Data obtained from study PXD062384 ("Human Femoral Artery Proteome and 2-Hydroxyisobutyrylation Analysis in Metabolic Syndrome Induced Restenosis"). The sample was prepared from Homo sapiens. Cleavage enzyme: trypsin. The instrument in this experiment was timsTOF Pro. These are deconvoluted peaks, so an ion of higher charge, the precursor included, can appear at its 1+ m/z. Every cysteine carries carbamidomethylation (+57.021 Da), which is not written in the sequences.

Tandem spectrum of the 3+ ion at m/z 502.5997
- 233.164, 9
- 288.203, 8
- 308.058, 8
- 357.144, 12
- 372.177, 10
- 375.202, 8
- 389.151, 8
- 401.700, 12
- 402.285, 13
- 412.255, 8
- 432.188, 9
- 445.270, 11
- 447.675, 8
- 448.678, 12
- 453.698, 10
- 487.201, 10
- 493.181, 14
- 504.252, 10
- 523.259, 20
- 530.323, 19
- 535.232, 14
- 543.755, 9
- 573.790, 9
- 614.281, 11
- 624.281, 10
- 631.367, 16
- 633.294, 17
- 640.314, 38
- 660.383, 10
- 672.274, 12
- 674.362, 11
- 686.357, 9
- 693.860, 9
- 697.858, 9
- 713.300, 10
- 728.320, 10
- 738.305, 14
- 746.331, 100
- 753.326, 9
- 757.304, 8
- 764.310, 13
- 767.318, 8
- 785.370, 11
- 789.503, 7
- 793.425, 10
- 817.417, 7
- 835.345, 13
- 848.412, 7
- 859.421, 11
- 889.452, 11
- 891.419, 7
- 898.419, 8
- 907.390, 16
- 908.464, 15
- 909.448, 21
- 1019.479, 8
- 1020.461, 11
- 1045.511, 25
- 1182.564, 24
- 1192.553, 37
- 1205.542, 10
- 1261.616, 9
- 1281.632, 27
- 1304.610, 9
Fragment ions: y4 = 445.270 | y9(2+) = 523.259 | y11(2+) = 640.314 | y7 = 793.425 | b7-NH3 = 859.421 | y8-NH3 = 891.419 | y8 = 908.464 | y9 = 1045.511 | y10 = 1182.564
Peptide: IIPHHN(deam)YNAAINK
Probability: 0.95
Precursor error: -0.9 ppm
Share of listed intensity explained: 18%
Cleavages seen: 6 of 12
Source protein: Coagulation factor IX (F9, P00740)
Location: 299-311
Species: Homo sapiens